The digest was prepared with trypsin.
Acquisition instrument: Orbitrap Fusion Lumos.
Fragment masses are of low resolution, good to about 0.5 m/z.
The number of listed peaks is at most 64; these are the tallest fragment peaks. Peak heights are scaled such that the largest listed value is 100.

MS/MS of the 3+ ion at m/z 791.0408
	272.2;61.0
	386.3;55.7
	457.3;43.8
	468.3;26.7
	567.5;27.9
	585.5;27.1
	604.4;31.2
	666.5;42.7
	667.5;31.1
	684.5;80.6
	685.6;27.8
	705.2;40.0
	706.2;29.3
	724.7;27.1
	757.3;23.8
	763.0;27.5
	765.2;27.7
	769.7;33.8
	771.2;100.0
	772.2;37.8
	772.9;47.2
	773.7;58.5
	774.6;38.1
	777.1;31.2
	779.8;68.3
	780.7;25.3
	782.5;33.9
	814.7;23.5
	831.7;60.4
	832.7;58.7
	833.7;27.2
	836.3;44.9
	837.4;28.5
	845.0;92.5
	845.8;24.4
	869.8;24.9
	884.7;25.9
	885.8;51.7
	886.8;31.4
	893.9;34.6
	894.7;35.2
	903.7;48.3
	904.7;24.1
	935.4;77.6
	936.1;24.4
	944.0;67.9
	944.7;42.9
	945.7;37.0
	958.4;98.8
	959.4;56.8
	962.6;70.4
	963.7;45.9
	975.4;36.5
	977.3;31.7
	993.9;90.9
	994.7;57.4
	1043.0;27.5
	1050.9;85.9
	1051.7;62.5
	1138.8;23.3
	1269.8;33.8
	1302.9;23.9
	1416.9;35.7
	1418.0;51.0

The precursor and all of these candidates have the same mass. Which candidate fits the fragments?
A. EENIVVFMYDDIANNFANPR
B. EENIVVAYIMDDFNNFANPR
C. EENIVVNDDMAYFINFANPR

Answer: A
Matching b and y ions: 13 for A, 8 for B and 8 for C.

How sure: almost certain
Assignments: 272.2 [y2] | 386.3 [y3] | 457.3 [y4] | 468.3 [b4-H2O] | 567.5 [b5-H2O] | 585.5 [b5] | 604.4 [y5] | 684.5 [b6] | 685.6 [b6 iso1] | 771.2 [y13++] | 814.7 [y7-H2O or b7-NH3] | 831.7 [b7] | 884.7 [b15++] | 893.9 [y15++] | 903.7 [y8] | 904.7 [y8 iso1] | 958.4 [b16++] | 962.6 [b8] | 963.7 [b8 iso1] | 993.9 [b17++] | 1050.9 [b18++]